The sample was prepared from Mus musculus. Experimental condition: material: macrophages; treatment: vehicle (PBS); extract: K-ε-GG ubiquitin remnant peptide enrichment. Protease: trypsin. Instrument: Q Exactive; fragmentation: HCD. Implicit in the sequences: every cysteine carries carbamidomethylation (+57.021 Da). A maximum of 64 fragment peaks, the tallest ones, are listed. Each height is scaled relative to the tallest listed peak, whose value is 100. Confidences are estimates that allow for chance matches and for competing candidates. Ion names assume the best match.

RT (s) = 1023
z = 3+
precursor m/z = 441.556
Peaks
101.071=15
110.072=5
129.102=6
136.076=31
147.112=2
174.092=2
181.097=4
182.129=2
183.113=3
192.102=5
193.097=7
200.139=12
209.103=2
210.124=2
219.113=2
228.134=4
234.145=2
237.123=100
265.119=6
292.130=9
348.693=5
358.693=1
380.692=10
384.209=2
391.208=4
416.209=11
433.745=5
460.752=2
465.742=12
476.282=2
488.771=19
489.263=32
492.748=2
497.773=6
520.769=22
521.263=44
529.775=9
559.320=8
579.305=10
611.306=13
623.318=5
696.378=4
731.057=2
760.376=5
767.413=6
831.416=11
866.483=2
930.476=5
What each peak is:
- y1, 147.112
- y2, 234.145
- y3, 476.282
- y4, 623.318
- y5, 760.376
- y5²⁺, 380.692
- y6, 831.416
- y6²⁺, 416.209
- y7, 930.476
- y7²⁺, 465.742
- y8²⁺, 529.775
- y9²⁺, 611.306
- b2, 265.119
- y1-H2O, 129.102
- y4-CH4SO, 559.320
- y5-CH4SO, 696.378
- y5-CH4SO²⁺, 348.693
- y6-CH4SO, 767.413
- y6-CH4SO²⁺, 384.209
- y7-CH4SO, 866.483
- y7-CH4SO²⁺, 433.745
- y8-CH4SO²⁺, 497.773
- y8-H2O²⁺, 520.769
- y8-NH3²⁺, 521.263
- y9-CH4SO²⁺, 579.305
- a2, 237.123
- internal QV-CO, 200.139
- internal AH, 209.103
- internal QV, 228.134
- internal YQ, 292.130
- imm Q, 101.071
- imm H, 110.072
- imm Y, 136.076
Candidate sequences:
1. TYQVAHM(ox)K(gg)SK [0.99]
Explained intensity: 81%; Cleavages seen: 9 of 9; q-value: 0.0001; Protein: Multidrug resistance-associated protein 1 (Abcc1, O35379); Location: 490-499; Protein's organism: Mus musculus; Measured neutral mass: 1321.646 Da; Order not shown by the fragments: none